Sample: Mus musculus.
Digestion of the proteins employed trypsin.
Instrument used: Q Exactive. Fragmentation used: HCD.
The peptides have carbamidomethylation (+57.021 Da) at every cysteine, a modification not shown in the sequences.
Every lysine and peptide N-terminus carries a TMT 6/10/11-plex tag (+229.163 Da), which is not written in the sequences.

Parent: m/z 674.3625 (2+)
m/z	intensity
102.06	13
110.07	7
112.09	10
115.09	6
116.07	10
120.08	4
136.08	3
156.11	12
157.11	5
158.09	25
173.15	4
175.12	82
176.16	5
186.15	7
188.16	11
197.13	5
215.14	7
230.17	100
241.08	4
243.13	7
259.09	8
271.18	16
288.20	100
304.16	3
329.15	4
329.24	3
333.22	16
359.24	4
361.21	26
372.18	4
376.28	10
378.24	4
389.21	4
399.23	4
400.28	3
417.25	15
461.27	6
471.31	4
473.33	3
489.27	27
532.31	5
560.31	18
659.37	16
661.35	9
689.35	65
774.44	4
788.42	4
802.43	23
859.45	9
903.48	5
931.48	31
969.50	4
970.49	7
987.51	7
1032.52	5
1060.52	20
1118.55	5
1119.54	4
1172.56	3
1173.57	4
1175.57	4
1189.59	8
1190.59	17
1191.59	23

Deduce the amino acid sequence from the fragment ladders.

A neutral mass of 1346.710 Da follows from the precursor at m/z 674.3625 with charge 2+.

Starting from water plus a proton (19.018), the y series reads from the C-terminus:
y1 175.12: +156.10 = R
y2 288.20: +113.08 = L/I
y3 417.25: +129.05 = E
y5 659.37: +242.12 = a gap that fits E + L/I, or N + Q (order open)
y6 788.42: +129.05 = E
y7 859.45: +71.03 = A
y8 987.51: +128.06 = Q
Difference between MH+ and the last y ion: 360.21 = M with the terminal +229.16

b ions read from the N-terminal end; the starting point is a proton (1.007):
b1 361.21: +360.20 = M with the terminal +229.16
b2 489.27: +128.06 = Q
b3 560.31: +71.04 = A
b4 689.35: +129.04 = E
b5 802.43: +113.08 = L/I
b6 931.48: +129.05 = E
b7 1060.52: +129.04 = E
How far from the last b ion to MH+ minus water? 269.19 = a gap that fits L/I + R (order open)

Match = MQAEIEELR, mass (calc.) = 1346.707 Da. Note that the steps do not separate L from I.

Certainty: 99%
Fragment ions:
mz,ion
102.06,E immonium
112.09,R-NH3 immonium
157.11,y1-H2O
158.09,y1-NH3
175.12,y1
215.14,internal EI-CO
230.17,cleaved tag
241.08,internal EE-H2O
243.13,internal EI
259.09,internal EE
271.18,y2-NH3
288.20,y2
329.15,internal QAE
333.22,a1
361.21,b1
372.18,internal EIE
399.23,y3-H2O
417.25,y3
461.27,a2
489.27,b2
532.31,a3
560.31,b3
659.37,y5
661.35,a4
689.35,b4
774.44,a5
788.42,y6
802.43,b5
859.45,y7
903.48,a6
931.48,b6
969.50,y8-H2O
970.49,y8-NH3
987.51,y8
1032.52,a7
1060.52,b7